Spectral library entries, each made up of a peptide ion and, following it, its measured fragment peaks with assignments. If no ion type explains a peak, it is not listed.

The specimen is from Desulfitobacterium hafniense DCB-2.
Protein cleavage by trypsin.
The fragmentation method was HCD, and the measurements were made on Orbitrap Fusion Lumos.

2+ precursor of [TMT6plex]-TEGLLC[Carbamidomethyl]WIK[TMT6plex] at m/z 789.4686
230.172 = 100 [cleaved tag]
331.222 = 12 [b1]
376.280 = 79 [y1]
432.270 = 12 [a2]
460.265 = 19 [b2]
489.365 = 20 [y2]
517.288 = 27 [b3]
602.377 = 26 [a4]
630.372 = 37 [b4]
675.446 = 20 [y3]
743.458 = 32 [b5]
835.477 = 21 [y4]
875.494 = 9 [a6]
903.489 = 46 [b6]
948.562 = 20 [y5]
Match confidence: 99%

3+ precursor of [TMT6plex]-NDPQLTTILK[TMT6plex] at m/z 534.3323
226.121 = 6 [int(PQ)]
230.172 = 54 [cleaved tag]
344.216 = 6 [b1]
376.279 = 100 [y1]
459.245 = 76 [b2]
489.364 = 79 [y2]
556.299 = 9 [b3]
602.449 = 20 [y3]
656.363 = 14 [a4]
684.357 = 67 [b4]
703.498 = 16 [y4]
769.447 = 7 [a5]
797.442 = 11 [b5]
804.546 = 11 [y5]
880.480 = 6 [b6-18]
981.528 = 10 [b7-18]
Match confidence: 99%

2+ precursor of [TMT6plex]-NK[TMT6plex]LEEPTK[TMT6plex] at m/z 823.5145
230.172 = 100 [cleaved tag]
316.221 = 4 [a1]
344.217 = 10 [b1]
376.279 = 23 [y1]
472.310 = 4 [b4^2]
477.328 = 6 [y2]
574.381 = 43 [y3]
673.482 = 13 [a2]
685.415 = 6 [y4-18]
701.477 = 32 [b2]
703.425 = 13 [y4]
786.568 = 10 [a3]
814.563 = 19 [b3]
815.002 = 5 [parent-17^2]
832.468 = 8 [y5]
915.611 = 13 [a4]
943.606 = 35 [b4]
945.553 = 6 [y6]
1044.655 = 23 [a5]
1072.650 = 35 [b5]
1169.707 = 4 [b6]
1270.753 = 4 [b7]
Match confidence: 99%